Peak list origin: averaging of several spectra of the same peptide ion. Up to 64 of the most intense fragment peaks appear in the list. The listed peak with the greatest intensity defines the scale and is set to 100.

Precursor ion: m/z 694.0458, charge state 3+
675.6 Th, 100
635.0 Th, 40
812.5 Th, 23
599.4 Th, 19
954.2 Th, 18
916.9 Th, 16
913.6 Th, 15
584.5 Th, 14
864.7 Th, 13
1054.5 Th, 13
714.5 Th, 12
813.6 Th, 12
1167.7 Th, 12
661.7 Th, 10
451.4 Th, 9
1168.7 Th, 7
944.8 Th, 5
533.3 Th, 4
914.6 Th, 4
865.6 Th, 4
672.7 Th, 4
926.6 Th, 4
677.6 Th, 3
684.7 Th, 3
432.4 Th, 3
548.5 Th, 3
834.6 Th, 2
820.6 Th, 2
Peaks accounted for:
584.5 b8++
599.4 y5
635.0 b9++
675.6 b10-H2O++
812.5 y7
813.6 y7 isotope
913.6 y8
914.6 y8 isotope
926.6 b5
944.8 b15-H2O++
1054.5 b7
1167.7 b8
1168.7 b8 isotope
Peptide matches:
- [+304.2054]-VYEETAGLTVNDPVLR: 90%
Modifications: an iTRAQ 8-plex tag on the N-terminus; Chemical formula: C85[13C]7H150N23[15N]O30; Monoisotopic mass: 2079.1155 Da; Explained intensity: 72%; Bonds covered: 5 of 15; Order not fixed by the main ion series: V1-T5, A6-G7, V10-N11, D12-R16

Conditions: Biological source: Arabidopsis thaliana. Which fragmentation method? CID. Expect fragment mass errors of up to 0.5 m/z.